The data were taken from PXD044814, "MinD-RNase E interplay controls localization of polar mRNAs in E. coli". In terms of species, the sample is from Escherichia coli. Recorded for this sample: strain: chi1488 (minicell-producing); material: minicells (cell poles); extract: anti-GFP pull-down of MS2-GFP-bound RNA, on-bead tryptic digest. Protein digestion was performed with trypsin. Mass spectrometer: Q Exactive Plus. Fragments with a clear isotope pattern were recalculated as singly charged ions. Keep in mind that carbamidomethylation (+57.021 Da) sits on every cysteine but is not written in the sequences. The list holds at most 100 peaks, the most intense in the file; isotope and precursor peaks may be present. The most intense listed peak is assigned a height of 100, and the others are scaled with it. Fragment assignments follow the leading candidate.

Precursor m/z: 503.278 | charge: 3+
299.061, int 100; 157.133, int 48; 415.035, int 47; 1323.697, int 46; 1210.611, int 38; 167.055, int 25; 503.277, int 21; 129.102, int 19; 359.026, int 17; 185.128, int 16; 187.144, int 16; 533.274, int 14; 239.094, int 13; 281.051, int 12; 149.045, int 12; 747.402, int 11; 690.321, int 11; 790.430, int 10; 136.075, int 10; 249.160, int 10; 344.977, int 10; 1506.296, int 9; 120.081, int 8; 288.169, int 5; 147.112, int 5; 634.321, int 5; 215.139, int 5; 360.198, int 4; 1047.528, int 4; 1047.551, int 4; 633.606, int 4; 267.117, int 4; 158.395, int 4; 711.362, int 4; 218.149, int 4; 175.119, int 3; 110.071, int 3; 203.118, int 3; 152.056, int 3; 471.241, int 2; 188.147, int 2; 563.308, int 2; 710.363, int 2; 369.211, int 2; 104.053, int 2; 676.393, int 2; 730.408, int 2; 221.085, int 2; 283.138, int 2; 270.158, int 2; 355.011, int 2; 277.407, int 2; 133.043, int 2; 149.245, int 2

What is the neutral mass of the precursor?
By the relation M = (m/z − 1.00728) × 3, M is 1506.812 Da.

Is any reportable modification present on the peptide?
The answer is no.

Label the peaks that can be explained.
y1 +K at 147.112 | y2 +A at 218.149 | y5 +PSM at 533.274 | y6 +T at 634.321 | y7 +I at 747.402 | y10 +GDK at 1047.551 | y11 +Y at 1210.611 | y12 +L at 1323.697 | b2 +AI at 185.128 | y1-H2O at 129.102 | a2 at 157.133 | p^3 at 503.277 | imm(M) at 104.053 | imm(Y) at 136.075

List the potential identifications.
AILYGDKITPSMAK
Confidence in the match: 99%
Alternatives: nothing close

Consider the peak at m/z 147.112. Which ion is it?
The ion y1 accounts for m/z 147.112: the last residue (K), charge 1+.